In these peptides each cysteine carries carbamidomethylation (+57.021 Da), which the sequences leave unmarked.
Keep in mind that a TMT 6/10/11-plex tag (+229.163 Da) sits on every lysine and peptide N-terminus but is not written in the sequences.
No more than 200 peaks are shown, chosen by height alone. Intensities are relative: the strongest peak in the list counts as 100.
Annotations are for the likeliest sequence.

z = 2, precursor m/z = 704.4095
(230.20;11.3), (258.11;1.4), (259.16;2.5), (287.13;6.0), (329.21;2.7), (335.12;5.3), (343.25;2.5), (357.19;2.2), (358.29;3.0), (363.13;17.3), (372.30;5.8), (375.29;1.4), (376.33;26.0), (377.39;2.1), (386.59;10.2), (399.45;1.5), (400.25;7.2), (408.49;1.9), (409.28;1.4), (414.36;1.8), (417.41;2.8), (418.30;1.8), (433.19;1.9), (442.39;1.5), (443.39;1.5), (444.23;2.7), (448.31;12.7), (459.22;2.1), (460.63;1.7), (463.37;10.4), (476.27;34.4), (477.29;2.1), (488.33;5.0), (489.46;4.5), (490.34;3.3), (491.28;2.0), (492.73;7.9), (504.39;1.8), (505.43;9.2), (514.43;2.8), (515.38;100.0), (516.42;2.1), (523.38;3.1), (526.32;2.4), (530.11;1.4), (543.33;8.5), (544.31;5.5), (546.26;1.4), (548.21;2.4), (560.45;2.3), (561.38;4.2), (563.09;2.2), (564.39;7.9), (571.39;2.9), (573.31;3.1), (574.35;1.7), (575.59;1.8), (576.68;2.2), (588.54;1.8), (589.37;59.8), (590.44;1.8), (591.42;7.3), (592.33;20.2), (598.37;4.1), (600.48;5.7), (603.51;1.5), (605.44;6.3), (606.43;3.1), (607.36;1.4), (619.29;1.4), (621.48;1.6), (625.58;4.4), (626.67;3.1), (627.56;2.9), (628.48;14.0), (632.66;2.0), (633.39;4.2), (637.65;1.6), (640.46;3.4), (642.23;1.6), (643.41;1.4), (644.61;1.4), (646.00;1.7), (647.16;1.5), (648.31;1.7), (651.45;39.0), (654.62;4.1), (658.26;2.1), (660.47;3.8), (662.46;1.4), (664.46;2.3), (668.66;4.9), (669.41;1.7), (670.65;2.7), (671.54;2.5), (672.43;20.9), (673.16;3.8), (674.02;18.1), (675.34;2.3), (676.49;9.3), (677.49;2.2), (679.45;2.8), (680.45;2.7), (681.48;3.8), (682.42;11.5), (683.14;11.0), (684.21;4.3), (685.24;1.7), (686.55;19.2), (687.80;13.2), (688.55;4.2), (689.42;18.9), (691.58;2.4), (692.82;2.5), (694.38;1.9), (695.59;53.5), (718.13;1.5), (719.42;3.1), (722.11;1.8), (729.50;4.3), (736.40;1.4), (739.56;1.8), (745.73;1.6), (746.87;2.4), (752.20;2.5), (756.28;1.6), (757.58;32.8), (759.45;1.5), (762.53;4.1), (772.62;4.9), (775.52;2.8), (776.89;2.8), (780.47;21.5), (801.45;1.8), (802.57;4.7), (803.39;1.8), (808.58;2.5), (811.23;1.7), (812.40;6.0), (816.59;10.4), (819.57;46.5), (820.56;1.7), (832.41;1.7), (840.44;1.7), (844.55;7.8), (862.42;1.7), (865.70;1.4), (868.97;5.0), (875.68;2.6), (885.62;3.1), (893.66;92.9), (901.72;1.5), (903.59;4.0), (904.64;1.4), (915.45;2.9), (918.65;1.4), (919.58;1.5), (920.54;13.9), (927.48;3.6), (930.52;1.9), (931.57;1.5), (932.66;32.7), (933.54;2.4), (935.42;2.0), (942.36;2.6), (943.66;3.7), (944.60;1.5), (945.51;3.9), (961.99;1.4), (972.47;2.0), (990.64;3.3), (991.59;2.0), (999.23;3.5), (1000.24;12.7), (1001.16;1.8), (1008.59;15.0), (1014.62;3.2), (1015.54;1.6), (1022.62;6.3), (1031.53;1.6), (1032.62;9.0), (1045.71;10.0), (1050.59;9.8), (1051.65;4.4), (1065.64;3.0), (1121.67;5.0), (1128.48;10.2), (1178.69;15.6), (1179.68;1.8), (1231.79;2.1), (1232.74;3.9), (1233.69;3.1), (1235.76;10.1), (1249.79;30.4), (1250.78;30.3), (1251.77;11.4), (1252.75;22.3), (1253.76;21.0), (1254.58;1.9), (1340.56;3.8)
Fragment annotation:
* 358.29 = y1-H2O
* 372.30 = a2
* 376.33 = y1
* 377.39 = y1 13C
* 400.25 = b2
* 463.37 = y2
* 515.38 = b3
* 516.42 = b3 13C
* 564.39 = y3
* 628.48 = b4
* 633.39 = y4-H2O
* 651.45 = y4
* 695.59 = parent-H2O++
* 757.58 = b5
* 762.53 = y5-H2O
* 780.47 = y5
* 844.55 = b6
* 893.66 = y6
* 927.48 = b7-H2O
* 945.51 = b7
* 990.64 = y7-H2O
* 1008.59 = y7
* 1014.62 = b8-H2O
* 1015.54 = b8-H2O 13C
* 1032.62 = b8
* 1121.67 = y8
Best candidate: GLDIESTSK (99%)
Modified residues: only the fixed ones; Theoretical neutral mass: 1406.8023 Da; Precursor mass error: +1.6 ppm; Share of listed intensity explained: 33%; Backbone bonds with an ion: 8 of 8; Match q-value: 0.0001; Neutral mass: 1406.804 Da

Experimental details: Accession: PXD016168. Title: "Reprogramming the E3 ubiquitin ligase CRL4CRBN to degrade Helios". Sample species: Homo sapiens. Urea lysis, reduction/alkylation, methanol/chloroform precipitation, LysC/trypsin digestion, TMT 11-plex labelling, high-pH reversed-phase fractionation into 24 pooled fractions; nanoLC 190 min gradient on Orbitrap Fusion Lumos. The sample: run type: fraction series; strain: Jurkat; material: cells; health: T-cell acute lymphoblastic leukemia cell line; time: 4 hours; tmt channels: vehicle (DMSO) x3, ALV1 1 µM, ALV2 1 µM; fraction: 11. Peptides were generated by digestion with trypsin. The spectra come from Orbitrap Fusion Lumos, and fragmentation was by CID. Low-resolution MS/MS; allow 0.5 m/z on fragment masses.